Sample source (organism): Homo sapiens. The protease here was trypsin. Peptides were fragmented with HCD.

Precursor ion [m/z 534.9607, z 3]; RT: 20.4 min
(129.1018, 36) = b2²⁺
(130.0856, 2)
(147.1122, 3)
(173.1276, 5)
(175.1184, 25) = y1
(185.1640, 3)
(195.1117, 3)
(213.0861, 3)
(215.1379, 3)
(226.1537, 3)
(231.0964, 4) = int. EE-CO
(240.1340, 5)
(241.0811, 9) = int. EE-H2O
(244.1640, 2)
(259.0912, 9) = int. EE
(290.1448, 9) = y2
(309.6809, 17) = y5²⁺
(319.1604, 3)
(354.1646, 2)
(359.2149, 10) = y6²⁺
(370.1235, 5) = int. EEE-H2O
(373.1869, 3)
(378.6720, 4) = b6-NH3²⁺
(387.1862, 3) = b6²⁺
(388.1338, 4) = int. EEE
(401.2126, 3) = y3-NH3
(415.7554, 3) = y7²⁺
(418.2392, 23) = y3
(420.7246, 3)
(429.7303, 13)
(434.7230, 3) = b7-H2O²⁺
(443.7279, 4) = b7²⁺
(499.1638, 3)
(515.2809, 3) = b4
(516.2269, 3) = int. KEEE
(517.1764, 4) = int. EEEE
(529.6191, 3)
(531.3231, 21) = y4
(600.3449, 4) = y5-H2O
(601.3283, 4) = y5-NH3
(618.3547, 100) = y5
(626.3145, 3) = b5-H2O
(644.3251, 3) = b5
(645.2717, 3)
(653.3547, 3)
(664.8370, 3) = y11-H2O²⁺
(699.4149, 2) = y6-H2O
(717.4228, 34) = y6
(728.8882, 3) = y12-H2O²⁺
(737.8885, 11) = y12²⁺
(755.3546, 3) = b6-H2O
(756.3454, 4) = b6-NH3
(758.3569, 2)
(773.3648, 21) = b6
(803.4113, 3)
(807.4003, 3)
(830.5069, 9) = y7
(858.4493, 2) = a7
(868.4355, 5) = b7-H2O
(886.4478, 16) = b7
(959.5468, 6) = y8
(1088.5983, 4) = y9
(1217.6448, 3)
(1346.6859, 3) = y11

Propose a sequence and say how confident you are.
{"KKEEEELVSLKDR": 0.99}

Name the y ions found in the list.
y1, y2, y3, y4, y5, y6, y7, y8, y9, y11 and y12.

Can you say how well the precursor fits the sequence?
Error -1.4 ppm vs. calculated m/z 534.9614.

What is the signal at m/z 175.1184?
Ion y1 is the peak at m/z 175.1184: the last residue (R), charge 1+.